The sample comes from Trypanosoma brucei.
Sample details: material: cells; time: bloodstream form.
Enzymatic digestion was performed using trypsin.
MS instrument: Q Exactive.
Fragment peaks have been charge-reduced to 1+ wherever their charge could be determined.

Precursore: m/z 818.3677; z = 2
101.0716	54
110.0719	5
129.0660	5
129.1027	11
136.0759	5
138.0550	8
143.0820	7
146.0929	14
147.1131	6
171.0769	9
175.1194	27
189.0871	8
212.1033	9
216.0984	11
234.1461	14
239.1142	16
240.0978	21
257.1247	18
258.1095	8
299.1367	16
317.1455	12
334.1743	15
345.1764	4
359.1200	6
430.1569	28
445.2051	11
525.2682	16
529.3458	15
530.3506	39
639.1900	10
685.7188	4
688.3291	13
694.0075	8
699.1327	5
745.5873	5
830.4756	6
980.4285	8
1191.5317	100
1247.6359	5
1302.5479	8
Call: TSQQPNYEYYQSK
ID confidence: 99%
Mods: none
Elemental formula: C72H102N18O26
Precursor error: -0.3 ppm
Backbone bonds with an ion: 8 of 12
Protein match: Protein kinase A regulatory subunit (Tb11.02.2210, Q385V6)
Species: Trypanosoma brucei
Order not fixed by the main ion series: T1-S2, P5-N6, Y7-E8, Y10-Q11
Fragment matches:
mz,ion
1191.5317,y9
101.0716,imm. Q
525.2682,y4
299.1367,b3-H2O
234.1461,y2
688.3291,y5
317.1455,b3
129.1027,y1-H2O
445.2051,b4
171.0769,b2-H2O
189.0871,b2
980.4285,y7
147.1131,y1
136.0759,imm. Y
345.1764,y3-NH3